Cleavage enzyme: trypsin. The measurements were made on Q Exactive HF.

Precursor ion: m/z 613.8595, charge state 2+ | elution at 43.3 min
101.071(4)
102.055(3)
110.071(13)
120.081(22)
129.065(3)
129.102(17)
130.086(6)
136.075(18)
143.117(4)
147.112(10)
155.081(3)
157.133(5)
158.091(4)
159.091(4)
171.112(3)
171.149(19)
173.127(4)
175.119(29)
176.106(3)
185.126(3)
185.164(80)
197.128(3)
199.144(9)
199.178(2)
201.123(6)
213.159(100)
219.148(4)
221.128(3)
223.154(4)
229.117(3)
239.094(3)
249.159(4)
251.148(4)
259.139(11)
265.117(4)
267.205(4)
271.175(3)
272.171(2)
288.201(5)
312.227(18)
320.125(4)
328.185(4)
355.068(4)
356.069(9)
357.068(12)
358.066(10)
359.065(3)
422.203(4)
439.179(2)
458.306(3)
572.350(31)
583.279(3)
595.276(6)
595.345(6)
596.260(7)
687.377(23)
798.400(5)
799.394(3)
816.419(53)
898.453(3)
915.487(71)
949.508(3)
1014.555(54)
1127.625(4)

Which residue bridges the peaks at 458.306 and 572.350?
With a residue mass of 114.043, asparagine (N) matches the gap of 114.044.

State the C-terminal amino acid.
It is arginine (R).

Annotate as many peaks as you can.
102.055  imm. E
143.117  internal-GL-CO
158.091  y1-NH3
171.112  internal-GL
171.149  internal-VV-CO
175.119  y1
185.164  a2
199.144  internal-VV
201.123  internal-VE-CO
213.159  b2
229.117  internal-VE
271.175  y2-NH3
288.201  y2
312.227  b3
328.185  internal-VVE
458.306  y4
572.350  y5
687.377  y6
798.400  y7-H2O
799.394  y7-NH3
816.419  y7
898.453  y8-NH3
915.487  y8
1014.555  y9

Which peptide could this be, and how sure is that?
VLVVEDNGLLR
Estimated confidence: almost certain, 99%

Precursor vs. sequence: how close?
+1.1 ppm, based on a calculated m/z of 613.8588.

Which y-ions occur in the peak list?
y1, y2, y4, y5, y6, y7, y8 and y9.

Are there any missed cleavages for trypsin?
None were missed.

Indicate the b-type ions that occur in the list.
b2 and b3.